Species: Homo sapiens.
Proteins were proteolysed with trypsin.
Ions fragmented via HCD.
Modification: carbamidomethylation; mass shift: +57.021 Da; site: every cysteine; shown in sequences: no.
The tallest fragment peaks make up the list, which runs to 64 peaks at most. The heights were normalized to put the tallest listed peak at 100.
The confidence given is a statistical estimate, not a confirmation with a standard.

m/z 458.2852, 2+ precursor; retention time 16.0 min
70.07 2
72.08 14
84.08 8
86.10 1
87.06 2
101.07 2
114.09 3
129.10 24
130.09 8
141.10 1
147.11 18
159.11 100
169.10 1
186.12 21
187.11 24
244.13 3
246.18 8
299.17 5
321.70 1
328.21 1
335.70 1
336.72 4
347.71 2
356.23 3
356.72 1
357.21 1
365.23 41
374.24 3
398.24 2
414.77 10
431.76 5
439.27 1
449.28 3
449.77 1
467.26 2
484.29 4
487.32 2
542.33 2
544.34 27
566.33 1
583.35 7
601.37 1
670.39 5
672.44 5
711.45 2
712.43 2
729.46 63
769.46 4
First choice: SVGKGLQVK [confident]
Molecular formula: C40H74N12O12; Share of listed intensity explained: 92%; Bond coverage: 8 of 8; Stretches of unproven order: none
Fragment ions: 72.08 is immonium V; 84.08 is immonium K-NH3; 86.10 is immonium L/I; 101.07 is immonium Q; 129.10 is y1-H2O; 130.09 is y1-NH3; 147.11 is y1; 159.11 is a2; 169.10 is b2-H2O; 186.12 is internal GK; 187.11 is b2; 244.13 is b3; 246.18 is y2; 299.17 is internal GLQ; 328.21 is y6-NH3²⁺; 335.70 is b7²⁺; 336.72 is y6²⁺; 356.23 is y3-H2O; 356.72 is y7-NH3²⁺; 357.21 is y3-NH3; 365.23 is y7²⁺; 374.24 is y3; 398.24 is internal GLQV; 414.77 is y8²⁺; 449.28 is precursor-H2O²⁺; 449.77 is precursor-NH3²⁺; 487.32 is y4; 542.33 is b6; 544.34 is y5; 670.39 is b7; 672.44 is y6; 712.43 is y7-NH3; 729.46 is y7; 769.46 is b8